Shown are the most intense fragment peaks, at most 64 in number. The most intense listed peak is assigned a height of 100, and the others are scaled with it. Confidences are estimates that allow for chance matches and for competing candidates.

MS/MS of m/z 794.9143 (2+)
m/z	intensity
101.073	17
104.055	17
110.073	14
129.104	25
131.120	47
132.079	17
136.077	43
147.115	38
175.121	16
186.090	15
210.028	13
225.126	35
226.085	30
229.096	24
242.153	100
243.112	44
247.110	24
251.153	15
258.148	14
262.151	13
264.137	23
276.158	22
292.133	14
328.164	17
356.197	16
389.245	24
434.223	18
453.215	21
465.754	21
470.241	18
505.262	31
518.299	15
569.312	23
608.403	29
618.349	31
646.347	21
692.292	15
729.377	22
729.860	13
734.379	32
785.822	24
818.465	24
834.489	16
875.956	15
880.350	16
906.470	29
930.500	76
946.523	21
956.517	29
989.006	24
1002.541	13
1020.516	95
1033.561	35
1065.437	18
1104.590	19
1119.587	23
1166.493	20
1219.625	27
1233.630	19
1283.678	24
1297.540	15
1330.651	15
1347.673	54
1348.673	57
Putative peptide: LQNNVNLM(ox)QELEK
Posterior probability: 0.99
Modified residues: oxidation on M8
Calculated mass: 1587.7927 Da
Precursor mass error: +13.5 ppm
Explained intensity: 42%
Residues the ladder does not order: L1-Q2, L7-M8, Q9-E10
Ions assigned: Imm-Q = 101.073; Imm-M = 104.055; y1-H2O = 129.104; y1 = 147.115; b2-NH3 = 225.126; b2 = 242.153; y2-H2O = 258.148; y2 = 276.158; internal NNV = 328.164; b3 = 356.197; y3 = 389.245; b4-NH3 = 453.215; b4 = 470.241; b5 = 569.312; y5 = 646.347; y12-NH3 2+ = 729.860; y7 = 906.470; y8-CH4SO = 956.517; y8 = 1020.516; y9 = 1119.587; y10 = 1233.630; y11-CH4SO = 1283.678; y11-NH3 = 1330.651; y11 = 1347.673
Probable co-eluting peptide: NQEDASQSILAMQR/2 at m/z 795.89, with y1 = 175.121; b2 = 243.112; y3 = 434.223; y4 = 505.262; y5 = 618.349; y7 = 818.465; y8 = 946.523; y9 = 1033.561; y10 = 1104.590; y11 = 1219.625; y12 = 1348.673

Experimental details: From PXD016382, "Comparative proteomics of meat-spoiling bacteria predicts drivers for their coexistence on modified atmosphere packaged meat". Recorded for this sample: material: bacterial cells; medium: meat simulation medium; time: exponential growth phase. The sample was digested using trypsin. The instrument was Q Exactive HF-X, and the fragmentation method was HCD.